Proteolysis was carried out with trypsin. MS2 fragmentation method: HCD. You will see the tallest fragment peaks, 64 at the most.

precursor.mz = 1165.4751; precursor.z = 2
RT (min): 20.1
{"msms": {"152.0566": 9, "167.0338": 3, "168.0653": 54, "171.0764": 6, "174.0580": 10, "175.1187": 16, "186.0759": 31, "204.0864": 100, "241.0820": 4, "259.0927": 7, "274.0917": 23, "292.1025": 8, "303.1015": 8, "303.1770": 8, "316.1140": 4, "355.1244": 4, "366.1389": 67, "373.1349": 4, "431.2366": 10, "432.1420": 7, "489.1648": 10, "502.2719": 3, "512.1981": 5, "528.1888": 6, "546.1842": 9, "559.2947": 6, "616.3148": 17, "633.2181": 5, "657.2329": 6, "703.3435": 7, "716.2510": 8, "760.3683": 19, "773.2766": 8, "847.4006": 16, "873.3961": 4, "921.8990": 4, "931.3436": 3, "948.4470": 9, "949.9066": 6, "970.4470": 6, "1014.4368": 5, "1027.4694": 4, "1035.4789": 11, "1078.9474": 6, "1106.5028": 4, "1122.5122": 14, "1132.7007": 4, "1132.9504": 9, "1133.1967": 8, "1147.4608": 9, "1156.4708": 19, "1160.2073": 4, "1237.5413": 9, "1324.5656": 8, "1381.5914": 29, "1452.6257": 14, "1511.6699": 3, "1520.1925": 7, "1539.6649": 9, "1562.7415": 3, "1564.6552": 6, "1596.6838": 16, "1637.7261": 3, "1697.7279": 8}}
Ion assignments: y1 +R = 175.1187, y2 +Q = 303.1770, y3 +Q = 431.2366, y4 +A = 502.2719, y5 +G = 559.2947, y6 +G = 616.3148, y7 +S = 703.3435, y8 +G = 760.3683, y9 +S = 847.4006, y10 +T = 948.4470, y11 +S = 1035.4789, y12 +S = 1122.5122, y13 +D = 1237.5413, y14 +S = 1324.5656, y15 +G = 1381.5914, y16 +A = 1452.6257, y17 +S = 1539.6649, y18 +G = 1596.6838, y19 +T = 1697.7279, y22²⁺ +GGS = 949.9066, y24²⁺ +EE = 1078.9474, b1 +(ac)-M = 174.0580, b2 +E = 303.1015, b3 +E = 432.1420, b4 +G = 489.1648, b5 +G = 546.1842, b6 +S = 633.2181, b7-H2O = 716.2510, b8-H2O = 773.2766, b10-H2O = 931.3436, prec-H2O²⁺ = 1156.4708, int(EE-H2O) = 241.0820, int(EE) = 259.0927, int(EEG) = 316.1140, int(EEGG) = 373.1349
Plausible peptides:
#1 (ac)-MEEGGSTGSAGSDSSTSGSGGAQQR, 0.99
Formula: C86H140N30O44S
Theoretical neutral mass: 2328.9360 Da
Precursor error: -0.2 ppm
Intensity explained: 46%